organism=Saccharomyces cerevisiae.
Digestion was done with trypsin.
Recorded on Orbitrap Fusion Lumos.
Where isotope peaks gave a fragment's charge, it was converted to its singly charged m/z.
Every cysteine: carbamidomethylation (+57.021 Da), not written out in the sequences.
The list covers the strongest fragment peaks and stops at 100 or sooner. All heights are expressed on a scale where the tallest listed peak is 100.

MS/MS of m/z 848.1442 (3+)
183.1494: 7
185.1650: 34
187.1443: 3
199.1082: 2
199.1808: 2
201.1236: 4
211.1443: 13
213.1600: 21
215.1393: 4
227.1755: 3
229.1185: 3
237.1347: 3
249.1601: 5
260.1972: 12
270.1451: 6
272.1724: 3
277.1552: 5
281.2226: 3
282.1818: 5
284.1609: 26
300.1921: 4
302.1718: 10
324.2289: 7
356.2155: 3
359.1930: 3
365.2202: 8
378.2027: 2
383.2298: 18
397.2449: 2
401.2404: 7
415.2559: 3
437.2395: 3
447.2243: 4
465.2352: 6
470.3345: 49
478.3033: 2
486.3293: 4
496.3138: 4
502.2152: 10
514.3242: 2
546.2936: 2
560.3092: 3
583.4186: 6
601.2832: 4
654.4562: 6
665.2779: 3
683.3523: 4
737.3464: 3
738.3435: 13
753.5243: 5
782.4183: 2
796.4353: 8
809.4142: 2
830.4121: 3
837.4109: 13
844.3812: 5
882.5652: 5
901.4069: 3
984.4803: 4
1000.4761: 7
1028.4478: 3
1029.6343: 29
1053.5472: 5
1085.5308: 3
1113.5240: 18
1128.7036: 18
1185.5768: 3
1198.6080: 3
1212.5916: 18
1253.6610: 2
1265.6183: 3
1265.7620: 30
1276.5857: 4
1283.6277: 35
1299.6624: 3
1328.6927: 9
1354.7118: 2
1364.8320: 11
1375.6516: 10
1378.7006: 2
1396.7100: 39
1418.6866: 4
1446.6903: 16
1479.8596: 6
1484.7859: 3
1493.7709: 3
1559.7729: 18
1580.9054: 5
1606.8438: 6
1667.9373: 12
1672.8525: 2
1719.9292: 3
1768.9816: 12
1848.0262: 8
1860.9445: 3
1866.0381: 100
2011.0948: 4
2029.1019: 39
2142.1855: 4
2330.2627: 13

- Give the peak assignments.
  183.1494 internal LP-CO | 185.1650 a2 | 187.1443 y3++ | 199.1082 internal PT | 199.1808 internal LI-CO | 201.1236 internal EV-CO | 211.1443 internal LP | 213.1600 b2 | 215.1393 internal TL | 227.1755 internal LI | 229.1185 internal EV | 237.1347 internal VH | 249.1601 internal LY-CO | 260.1972 y2 | 277.1552 internal LY | 282.1818 b3-H2O | 284.1609 internal STL-H2O | 300.1921 b3 | 302.1718 internal STL | 324.2289 internal LPL | 378.2027 internal TLY | 383.2298 b4-H2O | 401.2404 b4 | 447.2243 internal FEVA | 465.2352 internal STLY | 470.3345 y4 | 486.3293 a5 | 496.3138 b5-H2O | 502.2152 internal PTSTD | 514.3242 b5 | 583.4186 y5 | 601.2832 internal PTSTDV | 654.4562 y6 | 753.5243 y7 | 882.5652 y8 | 1029.6343 y9 | 1128.7036 y10 | 1265.7620 y11 | 1364.8320 y12 | 1396.7100 b13-H2O | 1479.8596 y13 | 1580.9054 y14 | 1667.9373 y15 | 1768.9816 y16 | 1848.0262 y17-H2O | 1866.0381 y17 | 2011.0948 y18-H2O | 2029.1019 y18 | 2142.1855 y19 | 2330.2627 y21

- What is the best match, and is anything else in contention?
  IVSTLYPTSTDVHVFEVALPLIK
How sure: very high

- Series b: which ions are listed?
  b2, b3, b4 and b5.

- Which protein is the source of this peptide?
  tRNA-aminoacylation cofactor ARC1 (ARC1, P46672), residues 57 to 79.

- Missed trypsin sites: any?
  None were missed.

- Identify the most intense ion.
  The peak at m/z 1866.0381 is the ion y17, which here means the last 17 residues (PTSTDVHVFEVALPLIK), charge 1+.